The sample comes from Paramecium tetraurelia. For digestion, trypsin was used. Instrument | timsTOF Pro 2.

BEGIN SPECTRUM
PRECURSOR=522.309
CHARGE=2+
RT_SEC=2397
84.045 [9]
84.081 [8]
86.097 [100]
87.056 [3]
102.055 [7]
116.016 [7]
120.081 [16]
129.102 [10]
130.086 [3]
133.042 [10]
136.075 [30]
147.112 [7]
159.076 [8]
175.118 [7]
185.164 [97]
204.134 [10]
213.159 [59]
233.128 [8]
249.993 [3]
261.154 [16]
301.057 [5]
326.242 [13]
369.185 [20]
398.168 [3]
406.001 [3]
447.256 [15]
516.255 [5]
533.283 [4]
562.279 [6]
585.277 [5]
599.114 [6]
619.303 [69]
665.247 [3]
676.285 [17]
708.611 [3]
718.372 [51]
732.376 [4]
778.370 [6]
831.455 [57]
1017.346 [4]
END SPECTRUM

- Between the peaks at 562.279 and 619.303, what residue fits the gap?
  Here the gap is 57.024, a match for glycine (G) with its residue mass of 57.021.

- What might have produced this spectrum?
  LVIVGDGSVGK
ID confidence: probable, 85%

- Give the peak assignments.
  84.081 imm K-NH3, 86.097 imm L/I, 129.102 y(1)-H2O, 130.086 y(1)-NH3, 147.112 y(1), 185.164 a(2), 204.134 y(2), 213.159 b(2), 326.242 b(3), 447.256 y(5), 562.279 y(6), 619.303 y(7), 718.372 y(8), 831.455 y(9)

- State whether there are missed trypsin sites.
  There are none.

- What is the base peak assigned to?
  The signal at m/z 86.097 is annotated imm L/I: the immonium ion of leucine or isoleucine.

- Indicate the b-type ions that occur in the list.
  b2 and b3.